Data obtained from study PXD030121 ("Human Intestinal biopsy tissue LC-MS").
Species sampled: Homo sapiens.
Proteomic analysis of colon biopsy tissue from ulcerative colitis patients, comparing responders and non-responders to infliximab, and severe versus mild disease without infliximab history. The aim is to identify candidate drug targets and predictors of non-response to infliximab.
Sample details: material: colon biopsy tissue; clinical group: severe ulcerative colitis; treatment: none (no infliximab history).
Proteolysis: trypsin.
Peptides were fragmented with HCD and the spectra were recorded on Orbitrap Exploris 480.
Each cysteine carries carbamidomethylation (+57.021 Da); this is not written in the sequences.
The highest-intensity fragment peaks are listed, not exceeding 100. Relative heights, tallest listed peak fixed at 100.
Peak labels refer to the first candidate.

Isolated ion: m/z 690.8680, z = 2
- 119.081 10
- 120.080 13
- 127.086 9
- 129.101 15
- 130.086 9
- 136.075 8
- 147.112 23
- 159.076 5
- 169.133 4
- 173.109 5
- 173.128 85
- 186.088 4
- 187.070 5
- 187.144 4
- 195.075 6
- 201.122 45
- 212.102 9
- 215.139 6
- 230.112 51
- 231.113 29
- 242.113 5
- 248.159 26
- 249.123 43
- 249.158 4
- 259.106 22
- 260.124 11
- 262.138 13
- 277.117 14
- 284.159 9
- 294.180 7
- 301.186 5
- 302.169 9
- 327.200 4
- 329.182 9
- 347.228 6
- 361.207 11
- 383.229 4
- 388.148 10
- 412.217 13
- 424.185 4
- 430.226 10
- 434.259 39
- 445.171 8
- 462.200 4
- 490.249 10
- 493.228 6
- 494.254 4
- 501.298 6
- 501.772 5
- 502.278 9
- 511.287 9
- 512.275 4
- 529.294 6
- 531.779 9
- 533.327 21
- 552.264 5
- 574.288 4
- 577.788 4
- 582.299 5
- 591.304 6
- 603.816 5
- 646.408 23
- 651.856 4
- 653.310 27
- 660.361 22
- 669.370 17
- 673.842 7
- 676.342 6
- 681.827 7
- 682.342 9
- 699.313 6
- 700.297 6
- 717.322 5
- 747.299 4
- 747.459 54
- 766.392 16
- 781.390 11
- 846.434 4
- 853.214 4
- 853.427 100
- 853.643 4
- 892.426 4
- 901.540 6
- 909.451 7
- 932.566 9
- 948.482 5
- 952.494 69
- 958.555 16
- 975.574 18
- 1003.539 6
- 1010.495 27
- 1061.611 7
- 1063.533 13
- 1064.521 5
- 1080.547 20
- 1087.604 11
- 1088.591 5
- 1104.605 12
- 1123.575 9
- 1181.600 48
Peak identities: 147.11: y1 +K; 248.16: y2 +T; 347.23: y3 +V; 434.26: y4 +S; 533.33: y5 +V; 646.41: y6 +L; 747.46: y7 +T; 975.57: y9 +GK[Carbamyl]; 277.12: b2 +EF; 129.10: y1-H2O; 130.09: y1-NH3; 901.54: y8-NH3; 958.56: y9-NH3; 1087.60: y10-NH3; 259.11: b2-H2O; 388.15: b3-H2O; 445.17: b4-H2O; 717.32: b6-H2O; 249.12: a2; 120.08: imm(F)
First choice: EFEGK[Carbamyl]TLVSVTK
Reliability: fairly confident
Mods: carbamylation on K5
Molecular formula: C61H101N15O21
Calculated monoisotopic mass: 1379.7296 Da
Mass error: -5.9 ppm
Intensity explained: 28%
Backbone bonds with an ion: 9 of 11
Measured neutral mass: 1379.721 Da
Stretches of unproven order: E1-F2, G4-K5